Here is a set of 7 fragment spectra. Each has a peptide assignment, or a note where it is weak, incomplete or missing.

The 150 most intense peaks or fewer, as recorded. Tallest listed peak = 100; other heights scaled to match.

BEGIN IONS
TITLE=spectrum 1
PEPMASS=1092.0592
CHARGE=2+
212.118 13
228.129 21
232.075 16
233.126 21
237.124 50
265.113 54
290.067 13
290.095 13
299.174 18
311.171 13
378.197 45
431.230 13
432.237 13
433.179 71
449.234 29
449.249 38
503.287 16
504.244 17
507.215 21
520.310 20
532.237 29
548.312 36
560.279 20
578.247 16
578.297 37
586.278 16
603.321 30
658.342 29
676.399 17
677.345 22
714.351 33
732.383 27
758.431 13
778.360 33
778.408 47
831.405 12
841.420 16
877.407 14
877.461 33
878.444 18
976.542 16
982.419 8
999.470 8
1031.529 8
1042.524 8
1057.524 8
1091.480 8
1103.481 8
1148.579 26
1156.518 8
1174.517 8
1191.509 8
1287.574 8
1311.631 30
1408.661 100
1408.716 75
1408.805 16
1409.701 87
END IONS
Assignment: TYLAVQVPYGDVVTVAC(+57.02)EAK - very likely
Modifications: carbamidomethylation on C17
Formula: C98H155N23O31S
Precursor mass error: +2.7 ppm
Explained intensity: 39%
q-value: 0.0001
Observed mass: 2182.104 Da
Peak identities: 507.215 (y_4); 578.247 (y_5); 778.360 (y_7); 877.461 (y_8); 1148.579 (y_11); 1311.631 (y_12); 1408.661 (y_13); 265.113 (b_2); 378.197 (b_3); 449.234 (b_4); 548.312 (b_5); 431.230 (b_4-H2O); 658.342 (b_6-H2O); 237.124 (a_2); 520.310 (a_5); 532.237 (PYGDV internal)

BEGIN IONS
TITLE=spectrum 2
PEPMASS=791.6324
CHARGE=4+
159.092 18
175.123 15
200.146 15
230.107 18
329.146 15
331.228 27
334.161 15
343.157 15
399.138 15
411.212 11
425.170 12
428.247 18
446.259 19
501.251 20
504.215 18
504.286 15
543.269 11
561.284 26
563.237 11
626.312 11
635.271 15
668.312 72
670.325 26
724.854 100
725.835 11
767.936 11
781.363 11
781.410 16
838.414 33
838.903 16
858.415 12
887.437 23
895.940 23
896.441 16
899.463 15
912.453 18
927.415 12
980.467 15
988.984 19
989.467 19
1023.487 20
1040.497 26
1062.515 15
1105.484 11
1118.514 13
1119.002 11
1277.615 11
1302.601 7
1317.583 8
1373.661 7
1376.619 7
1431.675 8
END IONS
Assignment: LPESENLQEFWDNLIGGVDMVTDDDRR - toss-up
Observed mass: 3162.500 Da
Peak identities: 175.123 (y_1); 331.228 (y_2); 446.259 (y_3); 561.284 (y_4); 668.312 (y_12++); 724.854 (y_13++); 838.414 (y_15++); 895.940 (y_16++); 988.984 (y_17++); 1062.515 (y_18++); 1040.497 (b_9); 1373.661 (b_11); 428.247 (y_3-H2O); 543.269 (y_4-H2O); 858.415 (y_7-H2O); 989.467 (y_8-H2O); 1105.484 (y_9-NH3); 1431.675 (y_13-NH3); 980.467 (y_17-NH3++); 1118.514 (y_19-NH3++); 1023.487 (b_9-NH3); 563.237 (FWDN internal); 159.092 (imm W); 896.441 (y_16++ isotope)

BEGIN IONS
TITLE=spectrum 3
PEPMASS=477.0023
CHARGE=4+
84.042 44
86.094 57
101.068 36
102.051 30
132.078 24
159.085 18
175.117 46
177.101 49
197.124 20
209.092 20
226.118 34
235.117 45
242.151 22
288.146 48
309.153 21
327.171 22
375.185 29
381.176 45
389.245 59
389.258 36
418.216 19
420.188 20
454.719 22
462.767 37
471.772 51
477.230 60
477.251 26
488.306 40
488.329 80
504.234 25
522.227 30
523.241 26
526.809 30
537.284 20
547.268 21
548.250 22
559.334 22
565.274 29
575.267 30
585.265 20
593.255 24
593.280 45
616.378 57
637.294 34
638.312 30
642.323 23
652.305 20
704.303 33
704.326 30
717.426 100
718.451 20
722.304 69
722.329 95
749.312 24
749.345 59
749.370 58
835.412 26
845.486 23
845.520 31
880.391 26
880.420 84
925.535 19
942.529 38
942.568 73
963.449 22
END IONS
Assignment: HPASEAEIQPQTQVTLR - near certain
Modifications: none
Formula: C81H133N25O28
Precursor mass error: +2.6 ppm
Explained intensity: 37%
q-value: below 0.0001
Observed mass: 1903.980 Da
Peak identities: 175.117 (y_1); 389.245 (y_3); 488.329 (y_4); 616.378 (y_5); 717.426 (y_6); 845.486 (y_7); 942.529 (y_8); 471.772 (y_8++); 235.117 (b_2); 522.227 (b_5); 593.255 (b_6); 722.304 (b_7); 963.449 (b_9); 462.767 (y_8-H2O++); 288.146 (b_3-H2O); 375.185 (b_4-H2O); 575.267 (b_6-H2O); 704.303 (b_7-H2O); 86.094 (imm L/I)

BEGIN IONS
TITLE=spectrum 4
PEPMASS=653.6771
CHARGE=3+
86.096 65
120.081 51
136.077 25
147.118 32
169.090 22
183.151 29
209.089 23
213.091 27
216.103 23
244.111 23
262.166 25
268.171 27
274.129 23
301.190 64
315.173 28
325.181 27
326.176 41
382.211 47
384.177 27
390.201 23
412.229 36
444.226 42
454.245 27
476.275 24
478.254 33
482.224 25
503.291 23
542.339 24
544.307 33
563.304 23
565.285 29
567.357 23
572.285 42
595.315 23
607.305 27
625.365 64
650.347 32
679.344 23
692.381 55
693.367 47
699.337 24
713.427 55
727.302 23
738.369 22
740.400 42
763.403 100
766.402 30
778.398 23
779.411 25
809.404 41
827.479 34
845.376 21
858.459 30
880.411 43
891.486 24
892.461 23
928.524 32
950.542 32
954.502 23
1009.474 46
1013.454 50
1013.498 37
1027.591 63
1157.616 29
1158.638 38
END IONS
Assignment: (+42.01)-SNPFAHLAEPLDPVQPGK - very likely
Modifications: acetylation on the N-terminus
Formula: C89H135N23O27
Precursor mass error: +10.0 ppm
Explained intensity: 25%
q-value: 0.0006
Observed mass: 1958.009 Da
Peak identities: 301.190 (y_3); 625.365 (y_6); 740.400 (y_7); 950.542 (y_9); 858.459 (y_16++); 809.404 (b_7); 1009.474 (b_9); 412.229 (y_4-NH3); 692.381 (y_13-NH3++); 216.103 (a_2); 86.096 (imm L/I); 120.081 (imm F)

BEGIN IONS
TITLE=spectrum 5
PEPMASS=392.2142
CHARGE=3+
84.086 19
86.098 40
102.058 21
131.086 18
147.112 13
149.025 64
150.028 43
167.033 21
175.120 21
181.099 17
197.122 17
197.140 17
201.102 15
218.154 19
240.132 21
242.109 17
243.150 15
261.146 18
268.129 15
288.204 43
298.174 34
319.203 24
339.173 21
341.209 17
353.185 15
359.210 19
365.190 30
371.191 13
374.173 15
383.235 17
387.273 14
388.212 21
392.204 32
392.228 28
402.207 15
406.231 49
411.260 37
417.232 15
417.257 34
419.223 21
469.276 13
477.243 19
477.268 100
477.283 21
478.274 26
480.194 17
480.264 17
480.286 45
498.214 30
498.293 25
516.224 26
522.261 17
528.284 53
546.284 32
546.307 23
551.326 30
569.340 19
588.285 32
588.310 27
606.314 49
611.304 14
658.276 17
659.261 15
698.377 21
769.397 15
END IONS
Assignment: TPVLSAEASTAK - near certain
Modifications: none
Formula: C50H87N13O19
Precursor mass error: -2.8 ppm
Explained intensity: 44%
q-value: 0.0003
Observed mass: 1173.621 Da
Peak identities: 147.112 (y_1); 218.154 (y_2); 319.203 (y_3); 406.231 (y_4); 477.268 (y_5); 606.314 (y_6); 339.173 (y_7++); 298.174 (b_3); 411.260 (b_4); 498.293 (b_5); 569.340 (b_6); 698.377 (b_7); 769.397 (b_8); 388.212 (y_4-H2O); 588.310 (y_6-H2O); 374.173 (y_8-NH3++); 480.264 (y_10-NH3++); 528.284 (y_11-H2O++); 181.099 (b_2-H2O); 480.286 (b_5-H2O); 551.326 (b_6-H2O); 86.098 (imm L/I); 478.274 (y_5 isotope)

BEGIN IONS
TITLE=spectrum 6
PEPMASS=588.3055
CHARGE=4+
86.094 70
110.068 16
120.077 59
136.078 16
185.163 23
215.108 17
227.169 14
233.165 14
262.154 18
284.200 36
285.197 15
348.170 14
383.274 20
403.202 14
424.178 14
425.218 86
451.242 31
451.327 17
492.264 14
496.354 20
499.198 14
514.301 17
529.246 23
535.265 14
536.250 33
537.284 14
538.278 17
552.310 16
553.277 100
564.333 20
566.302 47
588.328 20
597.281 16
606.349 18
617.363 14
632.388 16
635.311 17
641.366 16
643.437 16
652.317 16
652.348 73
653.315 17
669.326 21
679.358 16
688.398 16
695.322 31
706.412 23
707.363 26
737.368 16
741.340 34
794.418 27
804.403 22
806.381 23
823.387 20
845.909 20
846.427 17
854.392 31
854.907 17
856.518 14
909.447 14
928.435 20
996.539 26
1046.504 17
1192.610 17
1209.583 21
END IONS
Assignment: LGLLVFPYTHQNWEVQYSR - very likely
Modifications: none
Formula: C111H160N28O29
Precursor mass error: +1.0 ppm
Explained intensity: 30%
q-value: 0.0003
Observed mass: 2349.193 Da
Peak identities: 262.154 (y_2); 425.218 (y_3); 553.277 (y_4); 652.348 (y_5); 1209.583 (y_9); 284.200 (b_3); 496.354 (b_5); 535.265 (y_4-H2O); 536.250 (y_4-NH3); 529.246 (NWEV internal); 741.340 (PYTHQN internal); 136.078 (imm Y)

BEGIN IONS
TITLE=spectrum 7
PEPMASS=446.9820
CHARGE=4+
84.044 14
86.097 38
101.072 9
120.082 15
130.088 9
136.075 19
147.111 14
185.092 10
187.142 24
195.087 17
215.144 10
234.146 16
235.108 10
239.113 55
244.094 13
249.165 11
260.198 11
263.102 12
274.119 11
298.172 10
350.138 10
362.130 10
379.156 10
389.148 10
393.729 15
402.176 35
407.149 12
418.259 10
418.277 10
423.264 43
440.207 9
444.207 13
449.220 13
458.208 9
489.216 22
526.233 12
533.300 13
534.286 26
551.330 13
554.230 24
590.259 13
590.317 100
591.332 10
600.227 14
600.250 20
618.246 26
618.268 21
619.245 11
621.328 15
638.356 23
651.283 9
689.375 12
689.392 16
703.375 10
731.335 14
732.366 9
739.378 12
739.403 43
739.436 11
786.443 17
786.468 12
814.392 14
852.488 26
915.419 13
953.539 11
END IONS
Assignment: THYSELTTLTSQYIK - near certain
Modifications: none
Formula: C80H125N19O27
Precursor mass error: -0.2 ppm
Explained intensity: 48%
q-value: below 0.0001
Observed mass: 1783.899 Da
Peak identities: 147.111 (y_1); 260.198 (y_2); 423.264 (y_3); 551.330 (y_4); 638.356 (y_5); 739.403 (y_6); 852.488 (y_7); 953.539 (y_8); 239.113 (b_2); 402.176 (b_3); 489.216 (b_4); 618.246 (b_5); 731.335 (b_6); 130.088 (y_1-NH3); 534.286 (y_4-NH3); 621.328 (y_5-NH3); 600.250 (b_5-H2O); 814.392 (b_7-H2O); 915.419 (b_8-H2O); 458.208 (b_8-H2O++); 590.259 (a_5); 84.044 (imm E-H2O); 86.097 (imm L/I); 101.072 (imm Q); 136.075 (imm Y); 619.245 (b_5 isotope)

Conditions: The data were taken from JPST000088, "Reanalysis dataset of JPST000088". Sample from Homo sapiens. Raw data were re-searched with three search engines and a combined score under target-decoy FDR control. Runs are repeated analyses of the same fibroblast line, with no experimental groups. The digest was prepared with trypsin. For these measurements the instrument was TripleTOF 5600.